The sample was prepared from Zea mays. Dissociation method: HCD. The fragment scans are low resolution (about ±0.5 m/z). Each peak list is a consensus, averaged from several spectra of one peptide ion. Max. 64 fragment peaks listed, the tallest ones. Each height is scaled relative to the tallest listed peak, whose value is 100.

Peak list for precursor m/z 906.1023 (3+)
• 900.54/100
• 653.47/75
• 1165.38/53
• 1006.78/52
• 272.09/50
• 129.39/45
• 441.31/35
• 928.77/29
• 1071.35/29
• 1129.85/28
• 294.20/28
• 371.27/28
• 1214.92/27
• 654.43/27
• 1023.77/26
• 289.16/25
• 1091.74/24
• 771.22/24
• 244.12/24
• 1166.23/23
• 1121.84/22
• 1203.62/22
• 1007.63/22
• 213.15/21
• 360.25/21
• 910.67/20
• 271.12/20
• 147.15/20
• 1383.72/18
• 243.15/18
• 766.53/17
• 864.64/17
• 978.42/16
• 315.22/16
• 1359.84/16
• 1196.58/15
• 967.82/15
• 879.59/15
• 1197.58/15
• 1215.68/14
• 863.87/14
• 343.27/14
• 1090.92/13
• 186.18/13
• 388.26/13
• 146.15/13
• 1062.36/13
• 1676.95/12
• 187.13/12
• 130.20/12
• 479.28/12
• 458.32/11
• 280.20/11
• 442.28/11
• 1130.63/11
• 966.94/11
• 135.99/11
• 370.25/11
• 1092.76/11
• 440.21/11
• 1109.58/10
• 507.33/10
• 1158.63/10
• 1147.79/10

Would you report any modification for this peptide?
Yes, the peptide carries carbamidomethylation on C2.

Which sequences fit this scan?
QC(cam)VSTEGVEADYIRNDILPDFFK [0.99]

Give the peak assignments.
y(1)-H2O at 129.39 | Y immonium at 135.99 | y(1) at 147.15 | b(2)-H2O at 271.12 | b(2)-NH3 at 272.09 | b(2) at 289.16 | y(2) at 294.20 | a(3) at 360.25 | b(3)-H2O at 370.25 | b(3)-NH3 at 371.27 | b(3) at 388.26 | y(7)²⁺ at 440.21 | y(3) at 441.31 | y(3)+i at 442.28 | b(4)-NH3 at 458.32 | y(5) at 653.47 | y(5)+i at 654.43 | y(6) at 766.53 | y(12)²⁺ at 771.22 | y(14)²⁺ or y(22)³⁺ at 863.87 | y(7) at 879.59 | precursor-H2O³⁺ at 900.54 | b(16)-H2O²⁺ at 910.67 | y(15)²⁺ at 928.77 | b(17)-H2O²⁺ at 966.94 | y(16)²⁺ at 978.42 | y(17)²⁺ at 1006.78 | b(18)-H2O²⁺ at 1023.77 | y(18)²⁺ at 1071.35 | y(19)²⁺ at 1121.84 | y(20)²⁺ at 1165.38 | y(21)²⁺ at 1214.92

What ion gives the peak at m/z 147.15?
The peak at m/z 147.15 is assigned to y(1), which represents the last residue (K), charge 1+.

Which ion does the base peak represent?
The ion precursor-H2O³⁺ accounts for m/z 900.54: the whole peptide after loss of water.

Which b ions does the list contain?
b2 and b3.